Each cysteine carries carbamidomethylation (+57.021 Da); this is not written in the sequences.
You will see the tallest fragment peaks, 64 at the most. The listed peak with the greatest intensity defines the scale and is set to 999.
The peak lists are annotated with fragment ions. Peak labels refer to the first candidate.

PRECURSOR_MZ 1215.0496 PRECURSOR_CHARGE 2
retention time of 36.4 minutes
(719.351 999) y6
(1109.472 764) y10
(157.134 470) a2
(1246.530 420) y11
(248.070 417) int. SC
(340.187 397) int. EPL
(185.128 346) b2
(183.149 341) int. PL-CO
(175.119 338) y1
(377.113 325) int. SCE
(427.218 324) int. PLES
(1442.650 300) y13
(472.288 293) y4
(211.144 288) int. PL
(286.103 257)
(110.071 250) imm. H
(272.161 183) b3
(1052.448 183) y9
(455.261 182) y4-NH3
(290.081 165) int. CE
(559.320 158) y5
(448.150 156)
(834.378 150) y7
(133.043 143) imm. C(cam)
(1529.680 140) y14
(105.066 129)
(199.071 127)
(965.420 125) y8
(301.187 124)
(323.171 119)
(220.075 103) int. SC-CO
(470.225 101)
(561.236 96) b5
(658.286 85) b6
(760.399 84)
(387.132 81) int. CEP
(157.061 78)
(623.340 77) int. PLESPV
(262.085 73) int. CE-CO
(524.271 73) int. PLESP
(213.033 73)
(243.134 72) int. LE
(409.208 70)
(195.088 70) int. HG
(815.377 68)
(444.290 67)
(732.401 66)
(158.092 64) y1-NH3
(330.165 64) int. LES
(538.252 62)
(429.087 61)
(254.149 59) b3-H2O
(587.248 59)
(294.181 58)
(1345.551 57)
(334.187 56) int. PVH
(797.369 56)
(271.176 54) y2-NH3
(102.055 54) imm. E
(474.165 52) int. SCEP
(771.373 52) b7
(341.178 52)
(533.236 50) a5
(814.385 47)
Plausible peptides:
* AISCEPLESPVHGSMDCSPSLR (prob. 99%)
Bond coverage: 16 of 21; Protein: P-selectin (SELP, P16109); Protein's organism: Homo sapiens; Order not shown by the fragments: A1-I2, C4-E5, P10-V11, P19-L21

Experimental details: Sample from Homo sapiens. The sample: clinical group: histologically normal; time: adult; material: platelets; extract: basic reversed-phase peptide fractionation; method: basic reversed-phase fractionation, LTQ Orbitrap Velos; fraction: 01. Note that fragmentation was by HCD.